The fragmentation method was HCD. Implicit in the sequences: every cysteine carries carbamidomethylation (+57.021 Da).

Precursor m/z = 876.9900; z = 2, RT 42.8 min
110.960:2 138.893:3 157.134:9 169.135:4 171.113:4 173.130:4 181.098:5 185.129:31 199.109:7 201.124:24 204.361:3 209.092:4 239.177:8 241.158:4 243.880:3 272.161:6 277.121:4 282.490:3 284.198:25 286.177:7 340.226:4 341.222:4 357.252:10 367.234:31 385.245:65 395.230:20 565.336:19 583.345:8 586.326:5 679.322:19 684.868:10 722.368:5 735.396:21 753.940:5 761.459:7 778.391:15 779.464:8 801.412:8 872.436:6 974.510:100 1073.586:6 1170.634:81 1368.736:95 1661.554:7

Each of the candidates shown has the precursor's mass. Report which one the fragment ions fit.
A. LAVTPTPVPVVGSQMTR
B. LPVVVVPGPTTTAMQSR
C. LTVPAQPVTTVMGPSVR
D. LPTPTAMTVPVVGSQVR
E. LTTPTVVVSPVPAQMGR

A
The counts of b and y ions that match are 13 for A, 0 for B, 0 for C, 0 for D and 0 for E.

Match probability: 99%
Ions assigned: {"y6": 679.322, "y7": 778.391, "y9": 974.510, "y10": 1073.586, "y11": 1170.634, "y13": 1368.736, "y13 2+": 684.868, "y14 2+": 735.396, "b2": 185.129, "b3": 284.198, "b4": 385.245, "b6": 583.345, "b8": 779.464, "b4-H2O": 367.234, "b6-H2O": 565.336, "b8-H2O": 761.459, "a2": 157.134, "a4": 357.252, "internal-AV": 171.113, "internal-VT-CO": 173.130, "internal-TP-H2O": 181.098, "internal-TP": 199.109, "internal-VT": 201.124, "internal-AVT": 272.161, "internal-PTPV": 395.230}